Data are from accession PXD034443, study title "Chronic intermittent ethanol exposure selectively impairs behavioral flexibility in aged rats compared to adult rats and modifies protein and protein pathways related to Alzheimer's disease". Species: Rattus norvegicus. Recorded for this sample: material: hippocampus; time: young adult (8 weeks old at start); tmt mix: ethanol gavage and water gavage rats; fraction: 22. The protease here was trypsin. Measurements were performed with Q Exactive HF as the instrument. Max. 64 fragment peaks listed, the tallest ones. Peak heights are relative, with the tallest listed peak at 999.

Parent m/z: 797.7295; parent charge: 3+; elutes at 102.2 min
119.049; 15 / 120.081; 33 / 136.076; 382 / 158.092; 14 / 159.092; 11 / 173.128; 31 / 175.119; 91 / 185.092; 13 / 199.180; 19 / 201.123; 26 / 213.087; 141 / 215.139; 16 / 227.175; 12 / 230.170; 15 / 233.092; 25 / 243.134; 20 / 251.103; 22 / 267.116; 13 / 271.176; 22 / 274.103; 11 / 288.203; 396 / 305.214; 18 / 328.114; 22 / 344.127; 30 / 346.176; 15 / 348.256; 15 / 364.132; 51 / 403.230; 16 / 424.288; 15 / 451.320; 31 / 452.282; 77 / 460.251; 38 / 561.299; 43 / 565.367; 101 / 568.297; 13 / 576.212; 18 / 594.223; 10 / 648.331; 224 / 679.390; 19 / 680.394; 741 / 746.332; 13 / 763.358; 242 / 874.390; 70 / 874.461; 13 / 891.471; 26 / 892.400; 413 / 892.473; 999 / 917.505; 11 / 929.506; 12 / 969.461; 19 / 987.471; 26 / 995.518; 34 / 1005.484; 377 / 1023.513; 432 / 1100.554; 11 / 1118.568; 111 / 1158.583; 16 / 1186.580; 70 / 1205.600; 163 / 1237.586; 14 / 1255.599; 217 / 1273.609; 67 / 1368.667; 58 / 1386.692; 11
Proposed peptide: (tmtpro)-FLDPDMYSLLEDSTGDLR, 99%
Calculated mass: 2390.1636 Da; Explained intensity: 95%; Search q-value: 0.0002; Protein: GPN-loop GTPase 3 (Gpn3, Q6R518); Species: Rattus norvegicus; Neutral mass: 2390.167 Da; Residues whose order the peaks leave open: P4-D5
Peak labels: 175.12 y1; 288.20 y2; 403.23 y3; 460.25 y4; 561.30 y5; 648.33 y6; 763.36 y7; 892.40 y8; 1005.48 y9; 1118.57 y10; 1205.60 y11; 1368.67 y12; 452.28 b1; 565.37 b2; 680.39 b3; 892.47 b5; 1023.51 b6; 1186.58 b7; 1273.61 b8; 1386.69 b9; 158.09 y1-NH3; 271.18 y2-NH3; 746.33 y7-NH3; 874.39 y8-H2O; 987.47 y9-H2O; 1100.55 y10-H2O; 874.46 b5-H2O; 1255.60 b8-H2O; 424.29 a1; 995.52 a6; 1158.58 a7; 173.13 SL-CO internal; 185.09 DP-CO internal; 199.18 LL-CO internal; 201.12 SL internal; 213.09 DP internal; 215.14 LE-CO internal; 227.18 LL internal; 233.09 YS-H2O internal; 243.13 LE internal; 251.10 YS internal; 274.10 TGD internal; 328.11 DPD internal; 344.13 PDM internal; 594.22 PDMYS internal; 120.08 F immonium; 136.08 Y immonium; 305.21 cleaved tag